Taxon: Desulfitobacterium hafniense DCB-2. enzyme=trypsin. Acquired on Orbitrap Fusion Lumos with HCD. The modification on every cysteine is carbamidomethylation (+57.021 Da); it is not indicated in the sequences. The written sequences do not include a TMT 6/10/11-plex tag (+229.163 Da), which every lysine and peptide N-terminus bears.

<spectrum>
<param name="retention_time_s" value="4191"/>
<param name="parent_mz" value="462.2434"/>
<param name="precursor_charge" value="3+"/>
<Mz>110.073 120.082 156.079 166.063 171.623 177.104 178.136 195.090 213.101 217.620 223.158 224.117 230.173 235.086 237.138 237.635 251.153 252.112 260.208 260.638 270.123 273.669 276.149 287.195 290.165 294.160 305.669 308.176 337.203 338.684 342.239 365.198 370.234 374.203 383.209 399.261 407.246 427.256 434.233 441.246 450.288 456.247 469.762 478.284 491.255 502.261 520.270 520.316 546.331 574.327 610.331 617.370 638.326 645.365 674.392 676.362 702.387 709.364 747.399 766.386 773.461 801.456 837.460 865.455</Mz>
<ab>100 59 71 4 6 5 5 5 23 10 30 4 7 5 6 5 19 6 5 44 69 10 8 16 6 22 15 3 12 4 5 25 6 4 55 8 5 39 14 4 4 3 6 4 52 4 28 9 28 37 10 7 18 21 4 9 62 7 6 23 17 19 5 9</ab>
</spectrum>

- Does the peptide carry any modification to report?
  Yes - oxidation on M2.

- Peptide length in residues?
  12 residues in total.

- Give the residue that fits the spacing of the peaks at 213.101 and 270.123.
  The residue matching the gap of 57.022 is glycine (G), residue mass 57.021.

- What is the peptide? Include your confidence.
  GM[Oxidation]GFAGVHIGGH
Confidence: 99%
Next best: none

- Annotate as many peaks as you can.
  156.08 -> y1, 213.10 -> y2, 270.12 -> y3, 383.21 -> y4, 520.27 -> y5, 260.64 -> y5^2+, 676.36 -> y7, 338.68 -> y7^2+, 747.40 -> y8, 374.20 -> y8^2+, 287.20 -> b1, 434.23 -> b2, 491.26 -> b3, 638.33 -> b4, 709.36 -> b5, 766.39 -> b6, 865.46 -> b7, 195.09 -> y2-18, 252.11 -> y3-18, 365.20 -> y4-18, 370.23 -> b2-64, 427.26 -> b3-64, 574.33 -> b4-64, 645.37 -> b5-64, 702.39 -> b6-64, 801.46 -> b7-64, 610.33 -> a4, 837.46 -> a7, 223.16 -> int HI-28, 237.14 -> int VH, 251.15 -> int HI, 294.16 -> int GVH, 308.18 -> int HIG, 407.25 -> int GVHI, 110.07 -> immonium H, 120.08 -> immonium F, 230.17 -> tag ion

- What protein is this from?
  Methylenetetrahydrofolate reductase (Dhaf_0077, B8FY41), residues 283 to 294.

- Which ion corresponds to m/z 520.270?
  For m/z 520.270, the assignment is y5: the last 5 residues (HIGGH), charge 1+.